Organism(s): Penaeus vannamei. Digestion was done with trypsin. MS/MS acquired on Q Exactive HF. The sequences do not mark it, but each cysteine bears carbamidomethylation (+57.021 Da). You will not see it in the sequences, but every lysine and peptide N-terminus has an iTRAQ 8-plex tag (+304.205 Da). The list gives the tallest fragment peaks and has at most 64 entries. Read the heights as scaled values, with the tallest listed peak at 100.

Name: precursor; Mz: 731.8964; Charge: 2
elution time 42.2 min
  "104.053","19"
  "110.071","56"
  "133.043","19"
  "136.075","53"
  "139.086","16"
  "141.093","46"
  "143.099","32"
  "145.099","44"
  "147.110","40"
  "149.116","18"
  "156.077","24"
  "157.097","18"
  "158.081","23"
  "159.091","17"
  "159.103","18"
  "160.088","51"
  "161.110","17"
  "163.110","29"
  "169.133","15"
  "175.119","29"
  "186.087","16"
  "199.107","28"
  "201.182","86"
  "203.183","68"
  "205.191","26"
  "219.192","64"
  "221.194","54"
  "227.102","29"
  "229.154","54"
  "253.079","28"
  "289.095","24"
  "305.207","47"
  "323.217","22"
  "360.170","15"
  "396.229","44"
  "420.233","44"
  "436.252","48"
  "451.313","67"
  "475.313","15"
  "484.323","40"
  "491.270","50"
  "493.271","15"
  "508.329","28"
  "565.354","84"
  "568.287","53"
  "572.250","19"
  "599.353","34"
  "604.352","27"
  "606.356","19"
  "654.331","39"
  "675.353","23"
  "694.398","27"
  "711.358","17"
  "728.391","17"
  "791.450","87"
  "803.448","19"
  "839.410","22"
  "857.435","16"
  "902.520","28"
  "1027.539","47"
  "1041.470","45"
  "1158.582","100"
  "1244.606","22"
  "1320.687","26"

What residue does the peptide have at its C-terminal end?
Leucine or isoleucine, i.e. L/I.

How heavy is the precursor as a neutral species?
(m/z − 1.00728) × 2 = 1461.778 Da.

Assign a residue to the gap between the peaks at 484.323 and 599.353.
The observed gap, 115.030, agrees with the residue mass of aspartate (D), 115.027.

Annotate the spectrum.
104.05 -> M immonium, 229.15 -> y2, 436.25 -> b1, 484.32 -> y4, 493.27 -> b2, 568.29 -> b7++, 599.35 -> y5, 606.36 -> b3, 711.36 -> y6-NH3, 728.39 -> y6, 857.44 -> y7, 1027.54 -> y9

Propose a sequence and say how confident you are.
{"MGIEEDRVPL": "99%"}

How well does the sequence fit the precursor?
The calculated m/z is 731.8975, so the error is -1.5 ppm.

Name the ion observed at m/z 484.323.
Assignment for m/z 484.323: y4, i.e. the last 4 residues (RVPL), charge 1+.

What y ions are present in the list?
y2, y4, y5, y6, y7 and y9.

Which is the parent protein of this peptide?
Large ribosomal subunit protein uL24m (C7M84_014256, A0A423STT4), residues 208 to 217.